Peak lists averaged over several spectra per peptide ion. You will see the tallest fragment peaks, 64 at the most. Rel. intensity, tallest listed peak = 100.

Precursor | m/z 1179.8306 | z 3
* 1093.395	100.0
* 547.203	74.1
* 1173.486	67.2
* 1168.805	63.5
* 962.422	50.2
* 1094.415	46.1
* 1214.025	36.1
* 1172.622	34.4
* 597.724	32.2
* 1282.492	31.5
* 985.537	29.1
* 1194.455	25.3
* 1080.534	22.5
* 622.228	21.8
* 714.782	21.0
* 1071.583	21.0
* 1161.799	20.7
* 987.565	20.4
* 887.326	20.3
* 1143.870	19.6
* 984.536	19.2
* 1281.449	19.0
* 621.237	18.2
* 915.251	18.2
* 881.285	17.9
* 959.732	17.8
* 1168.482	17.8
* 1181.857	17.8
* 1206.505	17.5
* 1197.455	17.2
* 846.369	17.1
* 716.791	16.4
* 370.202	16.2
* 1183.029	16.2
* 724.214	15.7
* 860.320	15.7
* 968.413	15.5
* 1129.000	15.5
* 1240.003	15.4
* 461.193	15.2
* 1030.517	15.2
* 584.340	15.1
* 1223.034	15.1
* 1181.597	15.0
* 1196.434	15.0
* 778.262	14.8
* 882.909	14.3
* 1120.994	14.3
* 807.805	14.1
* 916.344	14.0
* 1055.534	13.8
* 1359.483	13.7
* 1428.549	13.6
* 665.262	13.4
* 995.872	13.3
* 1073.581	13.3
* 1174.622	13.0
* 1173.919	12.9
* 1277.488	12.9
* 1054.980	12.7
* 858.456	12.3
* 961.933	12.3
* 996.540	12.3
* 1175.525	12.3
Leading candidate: TPLGIFQQVSTC(cam)N(deam)TC(cam)GGTGEFSTPC(cam)NTC(cam)GGDGR (prob. 85%); or other (prob. 15%)
Formula: C142H221N43O55S4; Explained intensity: 33%; Bond coverage: 10 of 32
Annotation: y5 = 461.193, y10²⁺ = 547.203, y11²⁺ = 597.724, y6 = 621.237, y13²⁺ = 714.782, y15²⁺ = 807.805, b9 = 984.536, b10 = 1071.583, y10 = 1093.395, y21-H2O²⁺ = 1094.415, b11 = 1172.622, y11 = 1194.455, y24²⁺ = 1277.488, y12 = 1281.449, y13 = 1428.549

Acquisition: The sample originates from Zea mays. Frag. method: CID.